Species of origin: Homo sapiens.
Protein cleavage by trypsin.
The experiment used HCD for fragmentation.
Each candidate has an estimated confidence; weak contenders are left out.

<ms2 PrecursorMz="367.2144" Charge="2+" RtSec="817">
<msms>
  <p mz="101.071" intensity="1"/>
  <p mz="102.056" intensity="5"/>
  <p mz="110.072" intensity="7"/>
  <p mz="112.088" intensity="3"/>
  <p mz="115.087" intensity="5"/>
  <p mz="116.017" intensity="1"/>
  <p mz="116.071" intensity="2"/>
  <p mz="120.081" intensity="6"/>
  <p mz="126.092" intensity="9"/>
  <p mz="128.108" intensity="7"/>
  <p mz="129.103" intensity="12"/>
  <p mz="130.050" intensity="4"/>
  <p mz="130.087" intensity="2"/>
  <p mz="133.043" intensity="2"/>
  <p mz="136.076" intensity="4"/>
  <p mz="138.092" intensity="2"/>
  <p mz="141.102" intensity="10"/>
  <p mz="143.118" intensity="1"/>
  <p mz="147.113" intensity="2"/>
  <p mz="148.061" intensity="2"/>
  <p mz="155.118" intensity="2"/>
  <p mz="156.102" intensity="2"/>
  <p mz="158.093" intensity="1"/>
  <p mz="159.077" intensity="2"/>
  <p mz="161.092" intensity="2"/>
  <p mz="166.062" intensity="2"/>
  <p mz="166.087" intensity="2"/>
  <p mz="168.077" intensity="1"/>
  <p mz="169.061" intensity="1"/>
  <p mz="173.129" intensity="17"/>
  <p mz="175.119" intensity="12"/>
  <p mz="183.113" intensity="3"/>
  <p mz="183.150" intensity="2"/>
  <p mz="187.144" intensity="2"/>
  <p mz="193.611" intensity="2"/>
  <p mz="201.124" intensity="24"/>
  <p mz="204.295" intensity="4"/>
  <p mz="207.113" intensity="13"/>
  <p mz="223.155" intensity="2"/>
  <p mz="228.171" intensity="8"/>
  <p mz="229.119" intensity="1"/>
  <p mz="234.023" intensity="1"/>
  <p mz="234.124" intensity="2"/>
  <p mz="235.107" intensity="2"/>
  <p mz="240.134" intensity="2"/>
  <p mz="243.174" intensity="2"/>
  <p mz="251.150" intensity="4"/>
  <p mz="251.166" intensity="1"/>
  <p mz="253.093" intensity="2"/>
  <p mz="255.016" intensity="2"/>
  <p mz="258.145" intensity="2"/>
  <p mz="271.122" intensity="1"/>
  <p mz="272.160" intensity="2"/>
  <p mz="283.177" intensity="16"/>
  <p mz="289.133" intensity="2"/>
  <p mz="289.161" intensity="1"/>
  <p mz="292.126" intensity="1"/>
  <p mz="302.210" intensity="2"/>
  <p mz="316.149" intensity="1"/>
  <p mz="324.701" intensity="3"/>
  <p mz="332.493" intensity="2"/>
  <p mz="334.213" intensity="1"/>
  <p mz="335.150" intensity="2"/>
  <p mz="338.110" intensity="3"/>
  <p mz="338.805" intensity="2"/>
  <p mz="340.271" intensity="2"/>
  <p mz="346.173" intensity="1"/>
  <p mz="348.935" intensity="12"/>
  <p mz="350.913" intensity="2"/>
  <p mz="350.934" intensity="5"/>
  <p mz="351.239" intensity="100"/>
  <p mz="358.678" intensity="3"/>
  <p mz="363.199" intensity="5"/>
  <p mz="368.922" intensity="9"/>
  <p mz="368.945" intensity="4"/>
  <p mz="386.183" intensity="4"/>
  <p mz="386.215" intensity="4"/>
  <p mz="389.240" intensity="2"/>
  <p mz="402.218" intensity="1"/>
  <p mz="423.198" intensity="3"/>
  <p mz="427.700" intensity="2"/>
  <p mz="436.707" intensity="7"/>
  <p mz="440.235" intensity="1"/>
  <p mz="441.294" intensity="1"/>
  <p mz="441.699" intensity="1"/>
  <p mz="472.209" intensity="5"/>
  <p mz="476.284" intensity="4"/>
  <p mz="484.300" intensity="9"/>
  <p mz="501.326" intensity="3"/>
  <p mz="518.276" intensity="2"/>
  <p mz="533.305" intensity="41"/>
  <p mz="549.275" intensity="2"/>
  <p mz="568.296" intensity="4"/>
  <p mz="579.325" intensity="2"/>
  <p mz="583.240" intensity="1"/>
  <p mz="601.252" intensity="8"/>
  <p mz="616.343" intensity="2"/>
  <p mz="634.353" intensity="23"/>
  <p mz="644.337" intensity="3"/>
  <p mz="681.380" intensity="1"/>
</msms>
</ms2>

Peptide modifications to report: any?
No reportable modification.

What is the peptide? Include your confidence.
VTGLSTR, probability 95%

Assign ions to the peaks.
112.09 -> immonium R-NH3, 158.09 -> y1-NH3, 173.13 -> a2, 175.12 -> y1, 183.11 -> b2-H2O, 201.12 -> b2, 240.13 -> b3-H2O, 258.15 -> b3, 272.16 -> internal TGL, 346.17 -> y3-NH3, 363.20 -> y3, 476.28 -> y4, 533.31 -> y5, 616.34 -> y6-H2O, 634.35 -> y6

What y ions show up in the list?
y1, y3, y4, y5 and y6.

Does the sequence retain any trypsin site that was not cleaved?
No, none.

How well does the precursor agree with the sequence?
Theoretical m/z = 367.2138, thus error = +1.7 ppm.

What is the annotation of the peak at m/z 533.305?
At m/z 533.305: y5, corresponding to the last 5 residues (GLSTR), charge 1+.